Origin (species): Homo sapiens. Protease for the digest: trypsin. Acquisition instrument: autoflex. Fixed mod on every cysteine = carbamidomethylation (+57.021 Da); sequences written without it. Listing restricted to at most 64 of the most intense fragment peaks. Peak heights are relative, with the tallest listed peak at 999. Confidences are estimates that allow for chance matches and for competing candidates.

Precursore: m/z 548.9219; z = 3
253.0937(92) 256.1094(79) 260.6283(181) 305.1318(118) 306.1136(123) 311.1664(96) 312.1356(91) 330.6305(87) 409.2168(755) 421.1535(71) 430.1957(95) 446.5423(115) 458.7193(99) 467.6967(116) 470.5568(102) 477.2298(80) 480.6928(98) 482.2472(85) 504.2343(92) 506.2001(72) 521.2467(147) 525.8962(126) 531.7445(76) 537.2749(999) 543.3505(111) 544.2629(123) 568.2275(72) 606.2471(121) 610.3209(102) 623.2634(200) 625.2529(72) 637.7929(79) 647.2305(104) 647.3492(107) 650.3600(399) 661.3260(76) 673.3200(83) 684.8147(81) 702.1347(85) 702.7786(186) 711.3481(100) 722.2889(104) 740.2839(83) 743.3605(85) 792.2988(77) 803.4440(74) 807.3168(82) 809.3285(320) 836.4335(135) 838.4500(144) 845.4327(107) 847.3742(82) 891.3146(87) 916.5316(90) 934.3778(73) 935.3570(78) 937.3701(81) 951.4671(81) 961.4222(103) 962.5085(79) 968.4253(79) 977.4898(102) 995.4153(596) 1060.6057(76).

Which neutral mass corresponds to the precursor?
In daltons, 1643.744, from (m/z − 1.00728) × 3.

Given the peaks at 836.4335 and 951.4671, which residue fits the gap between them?
Here the gap is 115.0336, a match for aspartate (D) with its residue mass of 115.0269.

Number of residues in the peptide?
A total of 13 residues.

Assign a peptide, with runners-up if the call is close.
NQGHWADWLQAYR (99%)

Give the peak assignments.
260.6283 [y4-NH3++], 312.1356 [b5++], 409.2168 [y3+], 537.2749 [y4+], 606.2471 [b5-NH3+], 623.2634 [b5+], 650.3600 [y5+], 673.3200 [y10++], 792.2988 [b7-NH3+], 809.3285 [b7+], 836.4335 [y6+], 951.4671 [y7+], 995.4153 [b8+]

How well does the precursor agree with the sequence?
m/z (calc) = 548.9271; error = -9.4 ppm.